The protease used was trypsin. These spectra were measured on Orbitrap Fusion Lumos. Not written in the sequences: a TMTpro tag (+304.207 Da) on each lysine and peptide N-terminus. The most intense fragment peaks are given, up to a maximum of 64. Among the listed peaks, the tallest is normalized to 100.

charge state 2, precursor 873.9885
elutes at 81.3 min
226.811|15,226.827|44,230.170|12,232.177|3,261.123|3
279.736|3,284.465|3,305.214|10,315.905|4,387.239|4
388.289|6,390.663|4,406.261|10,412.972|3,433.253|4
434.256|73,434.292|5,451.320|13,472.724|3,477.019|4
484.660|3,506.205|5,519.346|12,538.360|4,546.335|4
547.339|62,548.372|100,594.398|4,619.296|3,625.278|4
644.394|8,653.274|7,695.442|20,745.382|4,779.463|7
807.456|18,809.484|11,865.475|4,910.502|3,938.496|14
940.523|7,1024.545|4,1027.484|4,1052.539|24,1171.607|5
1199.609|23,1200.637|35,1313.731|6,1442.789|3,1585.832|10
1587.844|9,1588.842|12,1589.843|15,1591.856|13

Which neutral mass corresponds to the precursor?
Neutral mass: 1745.962 Da; formula: (m/z − 1.00728) × 2.

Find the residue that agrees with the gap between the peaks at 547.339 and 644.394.
The residue matching the gap of 97.055 is proline (P), residue mass 97.053.

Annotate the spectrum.
451.32 → y1
548.37 → y2
695.44 → y3
809.48 → y4
940.52 → y5
1200.64 → y7
1313.73 → y8
434.26 → b1
547.34 → b2
644.39 → b3
807.46 → b4
938.50 → b5
1052.54 → b6
1199.61 → b7
434.29 → y1-NH3
406.26 → a1
519.35 → a2
779.46 → a4
910.50 → a5
1024.55 → a6
1171.61 → a7
865.48 → prec-NH3^2+
261.12 → int(PY)
506.21 → int(PYMN)
653.27 → int(PYMNF)
305.21 → intact tag

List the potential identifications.
ELPYMNFPK
How sure: 99%
Alternative assignments: n/a

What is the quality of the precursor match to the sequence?
Error -2.7 ppm vs. calculated m/z 873.9909.

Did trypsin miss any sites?
No.

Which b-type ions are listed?
b1, b2, b3, b4, b5, b6 and b7.